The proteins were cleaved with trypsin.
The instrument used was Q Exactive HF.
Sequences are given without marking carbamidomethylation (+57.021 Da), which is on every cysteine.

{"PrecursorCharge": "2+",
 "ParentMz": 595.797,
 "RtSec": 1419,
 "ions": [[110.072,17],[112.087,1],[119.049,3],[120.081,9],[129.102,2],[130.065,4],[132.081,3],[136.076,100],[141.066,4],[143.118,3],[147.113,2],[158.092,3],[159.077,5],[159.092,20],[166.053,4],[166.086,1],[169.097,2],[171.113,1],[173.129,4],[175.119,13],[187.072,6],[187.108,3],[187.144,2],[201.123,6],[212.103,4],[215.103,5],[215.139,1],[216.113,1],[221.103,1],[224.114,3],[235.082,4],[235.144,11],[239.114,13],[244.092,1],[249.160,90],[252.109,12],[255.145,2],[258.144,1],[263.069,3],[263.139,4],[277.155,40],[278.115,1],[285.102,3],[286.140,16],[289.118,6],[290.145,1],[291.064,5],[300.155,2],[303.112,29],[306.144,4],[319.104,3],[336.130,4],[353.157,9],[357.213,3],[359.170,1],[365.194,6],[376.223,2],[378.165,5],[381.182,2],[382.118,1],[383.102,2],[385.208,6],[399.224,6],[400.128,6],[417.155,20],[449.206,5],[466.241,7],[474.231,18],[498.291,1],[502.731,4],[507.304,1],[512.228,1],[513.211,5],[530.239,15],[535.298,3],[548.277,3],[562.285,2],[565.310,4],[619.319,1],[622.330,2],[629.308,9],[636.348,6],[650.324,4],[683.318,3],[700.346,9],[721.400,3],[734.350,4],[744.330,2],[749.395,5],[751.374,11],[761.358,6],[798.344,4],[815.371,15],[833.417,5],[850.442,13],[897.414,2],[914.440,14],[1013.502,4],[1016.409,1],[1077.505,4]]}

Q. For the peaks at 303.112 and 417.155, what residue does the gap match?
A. The separation is 114.043, consistent with asparagine (N) at residue mass 114.043.

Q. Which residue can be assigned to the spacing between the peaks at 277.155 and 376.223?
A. The separation is 99.068, consistent with valine (V) at residue mass 99.068.

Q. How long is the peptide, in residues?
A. It has 10 residues.

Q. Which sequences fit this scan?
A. IYVDAVINHM[Oxidation] (confidence 99%)

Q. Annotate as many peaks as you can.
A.
110.072 → imm H
136.076 → imm Y
143.118 → int. AV-28
159.077 → int. DA-28
166.053 → y1
171.113 → int. AV
187.072 → int. DA
187.108 → int. VD-28
215.103 → int. VD
224.114 → int. NH-28
235.144 → int. YV-28
239.114 → y2-64
249.160 → a2
252.109 → int. NH
263.139 → int. YV
277.155 → b2
285.102 → y2-18
286.140 → int. VDA
303.112 → y2
353.157 → y3-64
365.194 → int. INH
376.223 → b3
378.165 → int. YVD
385.208 → int. VDAV
399.224 → int. DAVI
400.128 → y3-17
417.155 → y3
449.206 → y8-17(2+)
466.241 → y4-64
512.228 → y4-18
513.211 → y4-17
530.239 → y4
562.285 → b5
565.310 → y5-64
629.308 → y5
636.348 → y6-64
683.318 → y6-17
700.346 → y6
751.374 → y7-64
798.344 → y7-17
815.371 → y7
850.442 → y8-64
897.414 → y8-17
914.440 → y8
1013.502 → y9-64
1077.505 → y9

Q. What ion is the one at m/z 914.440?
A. m/z 914.440 represents y8, namely the last 8 residues (VDAVINHM), charge 1+.

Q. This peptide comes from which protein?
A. Pancreatic alpha-amylase (AMY2A, P04746), residues 108 to 117 (other genes whose proteins hold it: 2).